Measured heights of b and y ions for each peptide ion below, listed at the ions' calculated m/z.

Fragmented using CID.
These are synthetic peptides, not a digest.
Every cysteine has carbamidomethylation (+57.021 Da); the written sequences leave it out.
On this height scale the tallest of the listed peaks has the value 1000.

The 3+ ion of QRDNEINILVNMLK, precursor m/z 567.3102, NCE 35
196.122: 3 y3++; 200.601: 30 b3++; 253.144: 6 y4++; 260.197: 54 y2; 285.167: 7 b2; 302.678: 13 y5++; 322.143: 36 b5++; 359.220: 74 y6++
378.685: 242 b6++; 391.237: 42 y3; 400.194: 4 b3; 415.762: 82 y7++; 435.707: 323 b7++; 472.784: 207 y8++; 492.249: 1000 b8++; 505.280: 222 y4
514.237: 33 b4; 529.326: 112 y9++; 548.791: 966 b9++; 598.325: 126 b10++; 604.349: 818 y5; 643.279: 231 b5; 650.868: 13 y11++; 655.347: 64 b11++
708.382: 24 y12++; 717.433: 902 y6; 720.867: 145 b12++; 756.363: 219 b6; 777.409: 223 b13++; 830.517: 209 y7; 870.406: 186 b7; 944.560: 347 y8
983.490: 69 b8; 1057.644: 3 y9; 1096.575: 3 b9; 1309.686: 1 b11

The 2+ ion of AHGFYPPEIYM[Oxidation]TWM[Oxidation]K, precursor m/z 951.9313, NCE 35
266.125: 5 b3; 294.148: 9 y2; 413.193: 78 b4; 450.206: 1 b8++; 480.228: 10 y3; 567.254: 1 y8++; 576.257: 642 b5; 581.275: 21 y4
588.280: 1 b10++; 661.797: 1 b11++; 664.307: 104 y10++; 673.309: 43 b6; 712.321: 2 b12++; 728.311: 25 y5; 745.838: 20 y11++; 770.362: 4 b7
805.361: 9 b13++; 819.373: 2 y12++; 847.883: 38 y13++; 878.879: 45 b14++; 891.374: 77 y6; 899.405: 43 b8; 916.413: 56 y14++; 1004.458: 34 y7
1012.489: 59 b9; 1133.501: 9 y8; 1175.552: 26 b10; 1230.553: 65 y9; 1322.587: 19 b11; 1327.606: 1000 y10; 1423.635: 9 b12; 1490.669: 147 y11
1609.714: 12 b13; 1637.738: 27 y12; 1694.759: 117 y13; 1756.750: 4 b14

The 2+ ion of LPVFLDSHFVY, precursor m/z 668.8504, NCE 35
211.144: 17 b2; 281.150: 44 y2; 310.213: 30 b3; 384.172: 1 y6++; 428.218: 15 y3; 455.245: 145 b8++; 457.281: 45 b4; 528.779: 943 b9++
563.782: 9 y9++; 565.277: 181 y4; 570.365: 41 b5; 578.313: 1000 b10++; 612.308: 132 y10++; 652.309: 56 y5; 685.392: 70 b6; 767.336: 70 y6
772.424: 6 b7; 880.420: 69 y7; 909.483: 117 b8; 1027.488: 114 y8; 1056.551: 175 b9; 1126.557: 53 y9; 1155.620: 204 b10; 1223.609: 10 y10

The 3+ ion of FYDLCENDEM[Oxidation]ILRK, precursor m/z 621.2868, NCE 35
265.195: 1 y4++; 303.214: 5 y2; 311.139: 69 b2; 338.712: 5 y5++; 403.234: 10 y6++; 416.298: 3 y3; 426.166: 66 b3; 460.747: 8 y7++
517.769: 28 y8++; 529.382: 14 y4; 539.250: 14 b4; 582.290: 28 y9++; 662.305: 149 y10++; 676.417: 6 y5; 699.281: 11 b5; 718.847: 156 y11++
776.361: 1000 y12++; 805.460: 17 y6; 828.323: 7 b6; 857.892: 130 y13++; 858.374: 130 b13++; 920.487: 1 y7; 942.366: 3 b7; 1034.530: 2 y8
1057.393: 7 b8; 1163.573: 1 y9; 1186.436: 1 b9; 1333.471: 1 b10; 1559.639: 1 b12

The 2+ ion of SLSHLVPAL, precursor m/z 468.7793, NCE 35
132.102: 1 y1; 201.123: 5 b2; 203.139: 15 y2; 213.111: 1 b4++; 288.155: 1 b3; 300.192: 885 y3; 319.187: 1 b6++; 325.205: 1 y6++
367.713: 33 b7++; 368.721: 2 y7++; 399.260: 8 y4; 403.232: 114 b8++; 425.214: 4 b4; 425.263: 4 y8++; 512.344: 1 y5; 538.298: 12 b5
637.367: 1000 b6; 649.403: 1 y6; 734.420: 13 b7; 736.435: 14 y7; 805.457: 138 b8; 849.519: 1 y8

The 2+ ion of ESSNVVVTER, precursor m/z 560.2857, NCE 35
175.119: 21 y1; 217.082: 10 b2; 302.177: 1 y5++; 304.114: 73 b3; 304.162: 73 y2; 405.209: 560 y3; 418.157: 9 b4; 452.248: 20 y8++
495.764: 10 y9++; 504.278: 580 y4; 517.225: 170 b5; 603.346: 1000 y5; 616.294: 60 b6; 702.414: 81 y6; 715.362: 72 b7; 816.410: 32 b8
816.457: 32 y7; 903.489: 56 y8; 945.452: 12 b9; 990.521: 3 y9

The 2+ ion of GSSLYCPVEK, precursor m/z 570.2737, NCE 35
232.093: 29 b3; 276.155: 38 y2; 345.177: 148 b4; 375.224: 10 y3; 398.189: 52 y6++; 454.731: 68 y7++; 472.277: 265 y4; 498.247: 364 y8++
508.240: 286 b5; 541.763: 31 y9++; 632.307: 626 y5; 668.271: 159 b6; 765.324: 5 b7; 795.371: 1000 y6; 864.392: 59 b8; 908.455: 95 y7
993.435: 127 b9; 995.487: 32 y8

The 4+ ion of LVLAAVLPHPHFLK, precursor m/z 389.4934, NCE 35
147.113: 1 y1; 204.136: 1 y3++; 213.160: 119 b2; 214.464: 15 y5+++; 260.150: 3 y6+++; 260.197: 3 y2; 292.501: 24 y7+++; 321.192: 6 y5++
326.244: 14 b3; 330.196: 25 y8+++; 363.219: 24 y9+++; 389.722: 1 y6++; 397.281: 11 b4; 407.265: 2 y3; 410.577: 33 y11+++; 438.248: 437 y7++
448.271: 1000 y12+++; 457.795: 1 b9++; 468.318: 46 b5; 470.287: 2 b13+++; 481.294: 23 y13+++; 494.790: 82 y8++; 544.324: 53 y4; 567.386: 103 b6
574.851: 1 b11++; 579.843: 158 y10++; 615.361: 77 y11++; 641.377: 20 y5; 648.385: 1 b12++; 680.471: 2 b7; 778.436: 1 y6; 875.489: 3 y7
988.573: 1 y8

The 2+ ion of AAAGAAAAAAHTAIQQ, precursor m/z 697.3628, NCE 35
214.119: 1 b3; 271.140: 5 b4; 275.135: 212 y2; 342.177: 19 b5; 388.219: 124 y3; 413.214: 34 b6; 417.714: 1 b11++; 420.222: 1 y8++
459.256: 16 y4; 468.238: 10 b12++; 484.251: 56 b7; 503.757: 75 b13++; 555.289: 75 b8; 560.299: 187 b14++; 560.304: 187 y5; 562.296: 2 y12++
590.807: 4 y13++; 624.328: 263 b15++; 626.326: 117 b9; 661.844: 6 y15++; 697.363: 2 y6; 768.400: 104 y7; 834.422: 60 b11; 839.437: 104 y8
910.474: 87 y9; 935.469: 40 b12; 981.511: 44 y10; 1006.506: 395 b13; 1052.548: 25 y11; 1119.591: 1000 b14; 1123.585: 5 y12; 1180.607: 1 y13
1247.649: 297 b15; 1251.644: 1 y14